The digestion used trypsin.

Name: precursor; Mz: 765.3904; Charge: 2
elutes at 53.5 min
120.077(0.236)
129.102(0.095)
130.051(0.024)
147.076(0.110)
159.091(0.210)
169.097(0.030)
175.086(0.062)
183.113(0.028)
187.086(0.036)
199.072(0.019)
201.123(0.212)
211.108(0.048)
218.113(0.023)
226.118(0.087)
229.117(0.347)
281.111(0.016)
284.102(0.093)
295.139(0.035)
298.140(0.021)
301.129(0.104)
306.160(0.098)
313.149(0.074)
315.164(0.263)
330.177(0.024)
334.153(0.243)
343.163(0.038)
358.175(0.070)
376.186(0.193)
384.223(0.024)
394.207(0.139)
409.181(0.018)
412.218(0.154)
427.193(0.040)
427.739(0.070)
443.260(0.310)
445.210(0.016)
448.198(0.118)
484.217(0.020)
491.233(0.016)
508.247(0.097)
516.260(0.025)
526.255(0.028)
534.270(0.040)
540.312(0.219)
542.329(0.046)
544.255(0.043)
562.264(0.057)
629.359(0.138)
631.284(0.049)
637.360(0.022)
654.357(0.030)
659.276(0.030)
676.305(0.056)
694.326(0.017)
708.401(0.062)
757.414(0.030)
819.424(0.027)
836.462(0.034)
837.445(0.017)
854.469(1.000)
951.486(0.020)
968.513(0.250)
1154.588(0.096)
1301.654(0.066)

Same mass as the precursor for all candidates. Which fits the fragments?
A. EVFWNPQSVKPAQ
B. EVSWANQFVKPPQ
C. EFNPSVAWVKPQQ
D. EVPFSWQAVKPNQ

A; EVFWNPQSVKPAQ. The matched b and y ions number 16 for A, 3 for B, 1 for C and 4 for D.

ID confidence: 99%
Annotation:
- 854.469: y8
- 229.117: b2
- 443.260: y4
- 315.164: y3
- 968.513: y9
- 334.153: int FW
- 540.312: int PQSVK
- 201.123: a2
- 159.091: immonium W
- 376.186: b3
- 412.218: int PQSV
- 629.359: y6
- 448.198: int FWN
- 147.076: y1
- 301.129: int WN
- 306.160: int FW-CO
- 1154.588: y10
- 226.118: int PQ
- 313.149: int PQS
- 358.175: b3-H2O
- 427.739: y8^2
- 1301.654: y11
- 562.264: b4
- 676.305: b5
- 211.108: b2-H2O
- 542.329: y5
- 544.255: b4-H2O
- 427.193: int NPQS
- 534.270: a4
- 295.139: int PQS-H2O
- 836.462: y8-H2O
- 169.097: int PA
- 757.414: y7
- 659.276: b5-NH3
- 130.051: y1-NH3
- 218.113: y2
- 637.360: int PQSVKP
- 298.140: y3-NH3
- 951.486: y9-NH3
- 837.445: y8-NH3